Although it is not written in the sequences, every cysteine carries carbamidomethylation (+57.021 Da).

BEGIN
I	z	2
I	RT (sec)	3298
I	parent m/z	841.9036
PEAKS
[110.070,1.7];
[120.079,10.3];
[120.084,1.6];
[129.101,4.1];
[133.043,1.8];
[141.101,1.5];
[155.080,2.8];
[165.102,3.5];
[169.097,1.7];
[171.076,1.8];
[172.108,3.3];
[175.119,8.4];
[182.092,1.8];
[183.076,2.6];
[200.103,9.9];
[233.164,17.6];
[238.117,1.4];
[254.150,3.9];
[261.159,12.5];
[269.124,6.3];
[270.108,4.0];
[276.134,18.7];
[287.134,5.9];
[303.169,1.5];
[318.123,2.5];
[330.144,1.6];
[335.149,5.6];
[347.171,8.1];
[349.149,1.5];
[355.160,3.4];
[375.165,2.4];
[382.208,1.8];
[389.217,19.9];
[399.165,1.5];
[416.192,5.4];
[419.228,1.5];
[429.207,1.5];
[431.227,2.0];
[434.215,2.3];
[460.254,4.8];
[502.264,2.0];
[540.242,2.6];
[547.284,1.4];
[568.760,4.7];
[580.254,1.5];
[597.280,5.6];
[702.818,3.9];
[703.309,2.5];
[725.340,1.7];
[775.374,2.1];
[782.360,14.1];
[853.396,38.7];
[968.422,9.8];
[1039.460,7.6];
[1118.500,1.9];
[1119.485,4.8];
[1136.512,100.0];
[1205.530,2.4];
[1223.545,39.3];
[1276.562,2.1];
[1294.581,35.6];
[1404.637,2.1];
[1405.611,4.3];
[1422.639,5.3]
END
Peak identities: 175.12: y(1), 335.15: y(2), 434.22: y(3), 597.28: y(4), 725.34: y(5), 782.36: y(6), 853.40: y(7), 968.42: y(8), 1039.46: y(9), 1136.51: y(10), 568.76: y(10)^2, 1223.55: y(11), 1294.58: y(12), 1422.64: y(13), 261.16: b(2), 389.22: b(3), 460.25: b(4), 547.28: b(5), 318.12: y(2)-NH3, 580.25: y(4)-NH3, 1118.50: y(10)-H2O, 1119.49: y(10)-NH3, 1205.53: y(11)-H2O, 1276.56: y(12)-H2O, 1404.64: y(13)-H2O, 1405.61: y(13)-NH3, 702.82: y(13)-H2O^2, 703.31: y(13)-NH3^2, 233.16: a(2), 141.10: internal-PA-CO, 169.10: internal-PA, 172.11: internal-QA-CO, 200.10: internal-QA, 269.12: internal-QAS-H2O, 276.13: internal-FQ, 287.13: internal-QAS, 347.17: internal-FQA, 349.15: internal-GQY, 355.16: internal-PADA, 540.24: internal-PADAGQ, 120.08: Imm-F, 133.04: Imm-C(cam)
Proposed sequence: IFQASPADAGQYVCR
Reliability: 99%
Calculated mass: 1681.7882 Da | Share of listed intensity explained: 89% | Protein match: Basement membrane-specific heparan sulfate proteoglycan core protein (HSPG2, P98160) | Position in protein: 2298-2312 | Species: Homo sapiens | Order not fixed by the main ion series: I1-F2

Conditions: Organism of origin: Homo sapiens. Sample conditions: clinical group: histologically normal; time: adult; material: gallbladder; extract: basic reversed-phase peptide fractionation; method: basic reversed-phase fractionation, LTQ Orbitrap Elite; fraction: 17. Fragmentation | HCD.